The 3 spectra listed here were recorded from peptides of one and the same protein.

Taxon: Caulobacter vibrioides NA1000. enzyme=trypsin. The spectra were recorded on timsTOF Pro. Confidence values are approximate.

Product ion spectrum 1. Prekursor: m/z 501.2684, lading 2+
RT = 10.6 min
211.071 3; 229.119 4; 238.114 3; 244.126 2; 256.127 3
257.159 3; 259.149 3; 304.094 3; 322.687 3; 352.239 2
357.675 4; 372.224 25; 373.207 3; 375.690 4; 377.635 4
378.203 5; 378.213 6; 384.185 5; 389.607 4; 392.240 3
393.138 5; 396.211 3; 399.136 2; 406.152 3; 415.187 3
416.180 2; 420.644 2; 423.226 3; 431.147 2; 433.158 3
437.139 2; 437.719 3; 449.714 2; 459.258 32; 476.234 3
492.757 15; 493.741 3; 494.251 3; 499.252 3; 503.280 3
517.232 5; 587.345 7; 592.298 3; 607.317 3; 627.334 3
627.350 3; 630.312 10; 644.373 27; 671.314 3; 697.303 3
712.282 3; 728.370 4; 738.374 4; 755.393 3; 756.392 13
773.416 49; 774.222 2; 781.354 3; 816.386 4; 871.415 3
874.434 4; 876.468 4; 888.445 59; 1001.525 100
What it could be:
1. LDEGKSPQK, 99%
Assignments:
211.071 3 none; 229.119 4 b2; 238.114 3 none; 244.126 2 none; 256.127 3 none
257.159 3 y2-H2O; 259.149 3 none; 304.094 3 none; 322.687 3 y6++; 352.239 2 none
357.675 4 none; 372.224 25 y3; 373.207 3 none; 375.690 4 none; 377.635 4 none
378.203 5 y7-H2O++; 378.213 6 none; 384.185 5 none; 389.607 4 none; 392.240 3 none
393.138 5 none; 396.211 3 none; 399.136 2 none; 406.152 3 none; 415.187 3 b4
416.180 2 none; 420.644 2 none; 423.226 3 none; 431.147 2 none; 433.158 3 none
437.139 2 none; 437.719 3 none; 449.714 2 none; 459.258 32 y4; 476.234 3 none
492.757 15 parent-NH3++; 493.741 3 none; 494.251 3 none; 499.252 3 none; 503.280 3 none
517.232 5 none; 587.345 7 y5; 592.298 3 none; 607.317 3 none; 627.334 3 none
627.350 3 y6-NH3; 630.312 10 b6; 644.373 27 y6; 671.314 3 none; 697.303 3 none
712.282 3 none; 728.370 4 none; 738.374 4 none; 755.393 3 none; 756.392 13 y7-NH3
773.416 49 y7; 774.222 2 none; 781.354 3 none; 816.386 4 none; 871.415 3 y8-NH3
874.434 4 none; 876.468 4 none; 888.445 59 y8; 1001.525 100 parent

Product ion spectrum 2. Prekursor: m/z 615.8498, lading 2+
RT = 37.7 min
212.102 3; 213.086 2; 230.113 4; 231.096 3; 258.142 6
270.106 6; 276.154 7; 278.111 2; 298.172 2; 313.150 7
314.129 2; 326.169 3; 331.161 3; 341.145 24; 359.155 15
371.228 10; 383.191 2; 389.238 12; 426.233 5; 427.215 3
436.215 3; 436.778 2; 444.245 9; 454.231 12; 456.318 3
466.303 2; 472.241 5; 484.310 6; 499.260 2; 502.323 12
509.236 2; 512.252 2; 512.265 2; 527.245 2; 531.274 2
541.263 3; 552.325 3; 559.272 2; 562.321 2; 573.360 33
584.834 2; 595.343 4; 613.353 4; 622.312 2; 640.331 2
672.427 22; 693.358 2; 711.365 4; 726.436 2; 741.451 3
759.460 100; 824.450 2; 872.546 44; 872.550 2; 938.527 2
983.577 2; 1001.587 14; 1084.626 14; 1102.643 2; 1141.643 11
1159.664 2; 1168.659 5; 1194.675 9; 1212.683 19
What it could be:
1. AGTEISVALLEK, 99%
Assignments:
212.102 3 b3-H2O; 213.086 2 internal TE-H2O; 230.113 4 b3; 231.096 3 internal TE; 258.142 6 y2-H2O
270.106 6 none; 276.154 7 y2; 278.111 2 none; 298.172 2 none; 313.150 7 none
314.129 2 none; 326.169 3 none; 331.161 3 a4; 341.145 24 b4-H2O; 359.155 15 b4
371.228 10 y3-H2O; 383.191 2 none; 389.238 12 y3; 426.233 5 none; 427.215 3 none
436.215 3 none; 436.778 2 y8++; 444.245 9 a5; 454.231 12 b5-H2O; 456.318 3 none
466.303 2 none; 472.241 5 b5; 484.310 6 y4-H2O; 499.260 2 none; 502.323 12 y4
509.236 2 none; 512.252 2 none; 512.265 2 none; 527.245 2 none; 531.274 2 a6
541.263 3 b6-H2O; 552.325 3 none; 559.272 2 b6; 562.321 2 none; 573.360 33 y5
584.834 2 none; 595.343 4 none; 613.353 4 none; 622.312 2 none; 640.331 2 b7-H2O
672.427 22 y6; 693.358 2 none; 711.365 4 b8-H2O; 726.436 2 none; 741.451 3 y7-H2O
759.460 100 y7; 824.450 2 b9-H2O; 872.546 44 y8; 872.550 2 none; 938.527 2 none
983.577 2 y9-H2O; 1001.587 14 y9; 1084.626 14 y10-H2O; 1102.643 2 y10; 1141.643 11 y11-H2O
1159.664 2 y11; 1168.659 5 none; 1194.675 9 none; 1212.683 19 none

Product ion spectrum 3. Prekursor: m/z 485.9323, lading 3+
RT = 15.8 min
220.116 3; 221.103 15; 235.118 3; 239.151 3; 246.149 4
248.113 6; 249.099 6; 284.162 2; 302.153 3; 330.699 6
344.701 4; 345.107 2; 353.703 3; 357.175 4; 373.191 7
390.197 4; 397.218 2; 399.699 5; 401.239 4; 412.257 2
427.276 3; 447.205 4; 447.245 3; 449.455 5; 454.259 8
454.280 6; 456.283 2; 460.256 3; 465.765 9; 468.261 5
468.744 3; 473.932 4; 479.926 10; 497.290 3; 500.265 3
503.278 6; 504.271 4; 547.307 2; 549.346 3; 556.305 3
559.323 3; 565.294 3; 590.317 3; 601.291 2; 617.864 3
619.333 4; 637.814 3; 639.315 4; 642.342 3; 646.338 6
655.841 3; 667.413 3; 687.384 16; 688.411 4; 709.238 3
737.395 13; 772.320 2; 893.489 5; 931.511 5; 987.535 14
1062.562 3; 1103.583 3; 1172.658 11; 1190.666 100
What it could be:
1. QHPTVRPHLEGGK, 99%
Assignments:
220.116 3 none; 221.103 15 none; 235.118 3 internal HP; 239.151 3 none; 246.149 4 none
248.113 6 b2-H2O; 249.099 6 b2-NH3; 284.162 2 none; 302.153 3 none; 330.699 6 none
344.701 4 none; 345.107 2 none; 353.703 3 none; 357.175 4 internal LEGG; 373.191 7 none
390.197 4 y4; 397.218 2 none; 399.699 5 none; 401.239 4 none; 412.257 2 none
427.276 3 none; 447.205 4 b4-NH3; 447.245 3 y8++; 449.455 5 none; 454.259 8 none
454.280 6 none; 456.283 2 none; 460.256 3 none; 465.765 9 none; 468.261 5 b8-H2O++
468.744 3 b8-NH3++; 473.932 4 none; 479.926 10 parent-H2O+++; 497.290 3 none; 500.265 3 none
503.278 6 y5; 504.271 4 none; 547.307 2 y10++; 549.346 3 none; 556.305 3 none
559.323 3 none; 565.294 3 none; 590.317 3 none; 601.291 2 none; 617.864 3 none
619.333 4 none; 637.814 3 none; 639.315 4 none; 642.342 3 none; 646.338 6 b12-H2O++
655.841 3 y12-NH3++; 667.413 3 none; 687.384 16 none; 688.411 4 none; 709.238 3 none
737.395 13 y7; 772.320 2 none; 893.489 5 y8; 931.511 5 none; 987.535 14 none
1062.562 3 none; 1103.583 3 none; 1172.658 11 y11-H2O; 1190.666 100 y11

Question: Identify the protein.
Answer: Electron transfer flavoprotein-ubiquinone oxidoreductase (fzeA, A0A0H3C7Z9).

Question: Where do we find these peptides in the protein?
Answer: AGTEISVALLEK (37-48), LDEGKSPQK (206-214), QHPTVRPHLEGGK (287-299).

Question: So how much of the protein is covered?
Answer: Of 558 residues, they cover 34 (6%).